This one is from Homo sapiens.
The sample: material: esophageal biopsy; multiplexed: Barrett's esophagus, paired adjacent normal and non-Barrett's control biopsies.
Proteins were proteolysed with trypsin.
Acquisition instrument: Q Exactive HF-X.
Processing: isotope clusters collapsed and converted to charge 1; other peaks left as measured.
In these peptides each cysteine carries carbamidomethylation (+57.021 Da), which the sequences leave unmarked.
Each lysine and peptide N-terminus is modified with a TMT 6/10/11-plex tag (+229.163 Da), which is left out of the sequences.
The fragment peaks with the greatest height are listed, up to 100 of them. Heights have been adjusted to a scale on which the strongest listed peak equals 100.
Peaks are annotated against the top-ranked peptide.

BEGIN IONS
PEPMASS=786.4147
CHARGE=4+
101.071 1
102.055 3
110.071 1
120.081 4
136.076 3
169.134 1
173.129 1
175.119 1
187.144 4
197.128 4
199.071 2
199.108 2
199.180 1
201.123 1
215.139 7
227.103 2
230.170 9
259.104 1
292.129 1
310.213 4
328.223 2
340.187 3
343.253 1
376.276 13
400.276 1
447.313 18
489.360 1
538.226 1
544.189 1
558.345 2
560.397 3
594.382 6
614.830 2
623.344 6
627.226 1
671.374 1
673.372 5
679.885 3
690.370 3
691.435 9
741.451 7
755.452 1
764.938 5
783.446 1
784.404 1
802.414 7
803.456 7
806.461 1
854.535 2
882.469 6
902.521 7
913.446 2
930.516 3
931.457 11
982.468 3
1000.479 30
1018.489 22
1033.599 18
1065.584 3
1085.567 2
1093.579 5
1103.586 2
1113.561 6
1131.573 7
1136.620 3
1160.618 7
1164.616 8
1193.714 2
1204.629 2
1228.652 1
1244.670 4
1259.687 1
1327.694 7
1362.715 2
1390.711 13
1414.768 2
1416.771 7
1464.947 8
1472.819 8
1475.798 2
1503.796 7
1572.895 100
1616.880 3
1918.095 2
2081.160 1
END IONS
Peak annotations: 376.276 (y1), 447.313 (y2), 560.397 (y3), 1204.629 (y9), 343.253 (b1), 690.370 (b4), 803.456 (b5), 902.521 (b6), 1160.618 (b9), 1259.687 (b10), 101.071 (immonium Q), 102.055 (immonium E), 120.081 (immonium F), 136.076 (immonium Y), 230.170 (intact tag)
Suggested sequence: LMSELVSNGVQIYQFPTDDDTIAK (strong)
Modified residues: only the fixed ones
Mass error: -0.4 ppm
Bond coverage: 10 of 23
From protein: Septin-10 (SEPTIN10, Q9P0V9)
Protein positions: 225-248
Precursor neutral mass: 3141.630 Da